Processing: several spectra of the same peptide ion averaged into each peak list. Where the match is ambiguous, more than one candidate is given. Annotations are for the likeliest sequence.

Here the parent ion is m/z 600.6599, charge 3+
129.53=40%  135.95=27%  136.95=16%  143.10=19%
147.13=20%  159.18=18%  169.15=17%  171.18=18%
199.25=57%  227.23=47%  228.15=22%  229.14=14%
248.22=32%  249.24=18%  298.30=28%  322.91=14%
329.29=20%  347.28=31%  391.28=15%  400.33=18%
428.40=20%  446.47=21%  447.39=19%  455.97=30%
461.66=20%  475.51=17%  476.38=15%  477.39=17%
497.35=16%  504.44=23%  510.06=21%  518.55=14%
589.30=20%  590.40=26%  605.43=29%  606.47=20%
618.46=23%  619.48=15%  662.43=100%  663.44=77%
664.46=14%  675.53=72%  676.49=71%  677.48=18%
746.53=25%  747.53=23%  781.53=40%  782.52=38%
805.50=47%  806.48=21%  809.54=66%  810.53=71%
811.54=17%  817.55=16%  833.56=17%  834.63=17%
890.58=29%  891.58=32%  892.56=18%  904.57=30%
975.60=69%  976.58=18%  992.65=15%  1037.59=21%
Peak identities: 662.43 = b_6; 675.53 = y_7; 809.54 = b_7; 248.22 = y_2; 347.28 = y_3; 455.97 = b_8++; 605.43 = b_5; 890.58 = y_10; 746.53 = y_8; 504.44 = b_4; 618.46 = y_6; 446.47 = y_4; 147.13 = y_1; 428.40 = y_4-H2O; 329.29 = y_3-H2O; 833.56 = y_9; 475.51 = b_9-H2O++; 391.28 = b_3
Proposed sequence: RAYLTGFTGSAGTAVVTK, 99%
Modifications: none
Monoisotopic mass: 1798.9577 Da
Intensity explained: 32%
Order not fixed by the main ion series: R1-Y3, T13-A14

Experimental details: Organism: Zea mays. Fragmentation type: HCD. Low-resolution MS/MS; allow 0.5 m/z on fragment masses.